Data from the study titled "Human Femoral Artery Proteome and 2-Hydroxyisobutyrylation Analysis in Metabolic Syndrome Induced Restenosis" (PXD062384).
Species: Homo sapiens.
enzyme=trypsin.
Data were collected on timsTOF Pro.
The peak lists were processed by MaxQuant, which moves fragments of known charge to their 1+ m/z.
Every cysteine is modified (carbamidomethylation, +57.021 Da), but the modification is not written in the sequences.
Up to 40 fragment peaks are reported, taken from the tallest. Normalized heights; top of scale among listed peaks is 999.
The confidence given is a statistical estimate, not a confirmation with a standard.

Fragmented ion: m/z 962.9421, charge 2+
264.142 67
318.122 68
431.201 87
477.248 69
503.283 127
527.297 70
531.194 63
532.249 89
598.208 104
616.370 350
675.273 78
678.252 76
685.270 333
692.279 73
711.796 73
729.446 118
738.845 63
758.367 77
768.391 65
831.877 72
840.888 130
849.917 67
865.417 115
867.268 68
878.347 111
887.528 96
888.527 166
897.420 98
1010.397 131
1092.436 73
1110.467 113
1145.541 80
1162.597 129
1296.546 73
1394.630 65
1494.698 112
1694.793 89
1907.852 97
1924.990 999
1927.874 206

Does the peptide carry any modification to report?
None.

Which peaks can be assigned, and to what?
503.283 = y4 | 616.370 = y5 +L | 729.446 = y6 +I | 887.528 = y8 +GT | 1162.597 = y10 +DC | 1494.698 = y13 +TCA | 840.888 = y15^2+ +GE | 897.420 = y16^2+ +L | 431.201 = b4 | 532.249 = b5 +T | 692.279 = b6 +C | 878.347 = b8 +AD | 1145.541 = y10-17 | 738.845 = y13-18^2+ | 831.877 = y15-18^2+

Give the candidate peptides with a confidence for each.
MLGETCADCGTILLQDK (prob. 99%)

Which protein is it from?
Protein ZNRD2 (ZNRD2, O60232), residues 48 to 64.

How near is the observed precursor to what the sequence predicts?
Calc. m/z 962.9443, error -2.3 ppm.

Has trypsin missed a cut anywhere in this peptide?
No missed sites.